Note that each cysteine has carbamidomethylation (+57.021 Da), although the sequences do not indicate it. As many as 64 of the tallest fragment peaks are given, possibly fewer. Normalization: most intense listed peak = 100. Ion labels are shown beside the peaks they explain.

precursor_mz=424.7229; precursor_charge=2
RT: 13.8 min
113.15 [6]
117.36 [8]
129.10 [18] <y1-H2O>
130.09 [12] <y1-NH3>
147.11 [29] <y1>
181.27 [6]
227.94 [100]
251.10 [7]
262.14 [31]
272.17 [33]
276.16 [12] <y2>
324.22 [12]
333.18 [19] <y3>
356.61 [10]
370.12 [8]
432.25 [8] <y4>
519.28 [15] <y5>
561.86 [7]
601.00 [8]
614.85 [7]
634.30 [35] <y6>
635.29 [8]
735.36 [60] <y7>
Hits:
- LTDSVGEK [99%]
Molecular formula: C35H61N9O15 | Theoretical neutral mass: 847.4287 Da | Matched intensity: 45% | Bond coverage: 7 of 7 | Protein match: UBX domain-containing protein 6 (UBXN6, A0A0P6JDP2) | Measured neutral mass: 847.431 Da | Residues whose order the peaks leave open: none

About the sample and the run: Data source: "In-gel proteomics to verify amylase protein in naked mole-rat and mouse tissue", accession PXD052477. The study's record names Mus musculus and Heterocephalus glaber. The sample: extract: in-gel tryptic digest. Digestion protease: trypsin. Recorded with HCD fragmentation (instrument: Orbitrap Exploris 480).